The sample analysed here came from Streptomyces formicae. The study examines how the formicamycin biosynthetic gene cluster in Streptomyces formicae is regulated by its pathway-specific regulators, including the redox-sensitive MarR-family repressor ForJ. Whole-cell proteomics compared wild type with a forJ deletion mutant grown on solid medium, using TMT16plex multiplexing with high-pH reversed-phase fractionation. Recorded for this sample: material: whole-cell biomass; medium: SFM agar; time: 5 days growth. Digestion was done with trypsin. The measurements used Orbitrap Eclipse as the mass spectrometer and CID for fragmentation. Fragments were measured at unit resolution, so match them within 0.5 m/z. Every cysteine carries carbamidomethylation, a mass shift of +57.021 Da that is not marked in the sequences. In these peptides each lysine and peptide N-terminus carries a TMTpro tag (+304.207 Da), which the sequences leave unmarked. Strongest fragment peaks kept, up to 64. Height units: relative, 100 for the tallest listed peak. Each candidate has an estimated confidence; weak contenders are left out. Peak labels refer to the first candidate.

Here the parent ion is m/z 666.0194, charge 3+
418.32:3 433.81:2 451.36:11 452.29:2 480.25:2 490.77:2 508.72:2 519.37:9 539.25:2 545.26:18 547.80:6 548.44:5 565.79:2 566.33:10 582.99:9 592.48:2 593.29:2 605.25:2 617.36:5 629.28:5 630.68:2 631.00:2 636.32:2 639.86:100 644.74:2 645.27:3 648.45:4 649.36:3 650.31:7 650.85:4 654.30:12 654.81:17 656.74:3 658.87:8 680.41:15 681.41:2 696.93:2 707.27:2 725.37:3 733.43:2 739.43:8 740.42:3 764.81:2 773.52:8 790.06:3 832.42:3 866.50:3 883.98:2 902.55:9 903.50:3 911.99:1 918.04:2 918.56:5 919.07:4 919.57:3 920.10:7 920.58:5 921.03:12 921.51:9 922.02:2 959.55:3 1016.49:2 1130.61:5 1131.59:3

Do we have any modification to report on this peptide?
Negative.

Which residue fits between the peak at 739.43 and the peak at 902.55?
The observed gap, 163.12, agrees with the residue mass of tyrosine (Y), 163.06.

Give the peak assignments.
y1 +K 451.36
y2 +D 566.33
y3 +N 680.41
y4 +W 866.50
y6++ +GN 519.37
y7++ +G 547.80
y8++ +Y 629.28
y11++ +SYA 790.06
b1 +I 418.32
b4 +SYA 739.43
b5 +Y 902.55
b6 +G 959.55
b7 +G 1016.49
b8 +N 1130.61
b9++ +W 658.87
b11++ +ND 773.52
y1 M+1 452.29
y3 M+1 681.41
b4 M+1 740.42
b5 M+1 903.50
b8 M+1 1131.59

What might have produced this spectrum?
ISYAYGGNWNDK - 0.99